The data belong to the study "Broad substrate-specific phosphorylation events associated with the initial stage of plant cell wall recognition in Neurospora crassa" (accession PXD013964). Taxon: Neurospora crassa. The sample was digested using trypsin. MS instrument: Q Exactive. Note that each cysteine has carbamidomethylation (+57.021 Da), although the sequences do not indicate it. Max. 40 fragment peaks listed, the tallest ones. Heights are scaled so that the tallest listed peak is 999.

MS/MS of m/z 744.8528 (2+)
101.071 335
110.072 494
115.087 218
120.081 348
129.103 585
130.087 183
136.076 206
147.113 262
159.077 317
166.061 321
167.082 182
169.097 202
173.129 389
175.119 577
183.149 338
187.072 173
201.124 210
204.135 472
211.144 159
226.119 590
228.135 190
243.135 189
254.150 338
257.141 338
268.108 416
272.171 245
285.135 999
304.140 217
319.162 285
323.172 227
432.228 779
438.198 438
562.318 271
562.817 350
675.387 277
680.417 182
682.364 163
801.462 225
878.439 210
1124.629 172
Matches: {"FHPIGAS[Phospho]PAVPMGK": "high, 90%"}
Modified residues: phosphorylation on S7 | Calculated mass: 1487.6996 Da | Mass error: -5.8 ppm | Intensity explained: 35% | Bond coverage: 4 of 13 | From protein: Uncharacterized protein (NCU02236, Q7S443) | Location: 465-478 | Residues whose order the peaks leave open: F1-H2, P3-V10, P11-M12
Peak identities:
- 285.135: b2
- 432.228: y4
- 129.103: y1-18
- 110.072: imm H
- 204.135: y2
- 120.081: imm F
- 257.141: a2
- 147.113: y1
- 130.087: y1-17
- 682.364: y7-17